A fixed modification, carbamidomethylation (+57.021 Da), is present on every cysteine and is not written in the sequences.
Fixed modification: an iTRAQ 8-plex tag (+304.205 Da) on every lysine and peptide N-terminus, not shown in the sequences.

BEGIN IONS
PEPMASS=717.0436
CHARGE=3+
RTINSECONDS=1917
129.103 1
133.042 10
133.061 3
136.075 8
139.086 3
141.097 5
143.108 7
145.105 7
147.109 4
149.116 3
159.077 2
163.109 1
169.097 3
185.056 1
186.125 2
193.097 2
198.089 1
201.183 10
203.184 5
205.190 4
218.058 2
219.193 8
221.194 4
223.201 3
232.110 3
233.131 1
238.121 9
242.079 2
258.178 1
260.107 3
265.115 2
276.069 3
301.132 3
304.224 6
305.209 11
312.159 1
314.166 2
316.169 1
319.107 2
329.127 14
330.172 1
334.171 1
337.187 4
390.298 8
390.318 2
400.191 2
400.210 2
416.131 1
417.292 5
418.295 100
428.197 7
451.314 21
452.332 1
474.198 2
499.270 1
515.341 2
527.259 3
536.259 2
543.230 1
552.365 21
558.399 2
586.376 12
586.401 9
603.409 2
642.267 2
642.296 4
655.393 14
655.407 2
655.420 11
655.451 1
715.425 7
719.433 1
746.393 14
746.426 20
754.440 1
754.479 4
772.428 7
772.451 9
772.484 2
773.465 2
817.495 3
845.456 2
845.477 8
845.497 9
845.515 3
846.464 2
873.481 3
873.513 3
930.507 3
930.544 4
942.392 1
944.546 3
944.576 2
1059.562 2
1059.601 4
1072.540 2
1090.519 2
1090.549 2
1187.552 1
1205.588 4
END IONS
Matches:
1. LPACVVDCGTGYTK, probability 99%
Formula: C79[13C]14H153N23[15N]2O28S2
Monoisotopic mass: 2148.1169 Da
Mass error: -3.7 ppm
Cleavages seen: 13 of 13
From protein: Actin related protein 3 (ACTR3, A0ABI7YWM1)
Protein positions: 5-18
Order taken from the database: none
What each peak is: 418.295 b1, 552.365 y2, 451.314 y1, 746.426 b4, 329.127 internal PAC, 586.376 b3, 305.209 intact tag, 133.042 C(cam) immonium, 772.451 y4, 390.298 a1, 845.477 b5, 136.075 Y immonium, 715.425 y3, 428.197 internal PACV, 1205.588 y8, 232.110 internal CV-CO, 944.546 b6, 260.107 internal CV, 169.097 internal PA, 930.507 y6, 527.259 internal PACVV, 873.513 y5, 159.077 internal GT, 1090.549 y7, 558.399 a3, 1059.562 b7, 474.198 internal CVVD, 1072.540 y7-H2O, 319.107 internal CGT, 515.341 b2, 218.058 internal CG, 265.115 internal YT, 1187.552 y8-H2O, 754.440 y4-H2O

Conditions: The sample is from Felis catus. Recorded for this sample: time: 7 days post-infection. enzyme=trypsin. MS instrument: TripleTOF 5600.